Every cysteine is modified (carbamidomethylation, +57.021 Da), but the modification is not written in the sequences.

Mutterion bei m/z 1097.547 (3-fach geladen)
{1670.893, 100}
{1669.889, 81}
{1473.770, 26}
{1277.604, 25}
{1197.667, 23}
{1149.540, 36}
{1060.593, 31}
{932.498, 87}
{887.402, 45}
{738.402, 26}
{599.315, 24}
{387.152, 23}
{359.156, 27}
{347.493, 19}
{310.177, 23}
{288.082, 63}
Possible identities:
#1 N(deam)GDVGTDKVYVGAMNVPVEFHKPHVAAFYK - 90%
Modified residues: deamidation on N1
Formula: C151H224N38O43S
Monoisotopic mass: 3289.6230 Da
Share of listed intensity explained: 93%
Bond coverage: 12 of 29
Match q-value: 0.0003
Precursor neutral mass: 3289.619 Da
Peak identities: y2 (310.177), y5 (599.315), y8 (932.498), y9 (1060.593), y10 (1197.667), y12 (1473.770), y14 (1669.889), b3 (288.082), b4 (387.152), b9 (887.402), b11 (1149.540), b13 (1277.604), a4 (359.156), y14 M+1 (1670.893)

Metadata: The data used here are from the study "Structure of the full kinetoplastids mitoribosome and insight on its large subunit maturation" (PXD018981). Species in the dataset: Leishmania tarentolae and Trypanosoma cruzi cruzi. The protease here was trypsin. Source instrument: Q Exactive.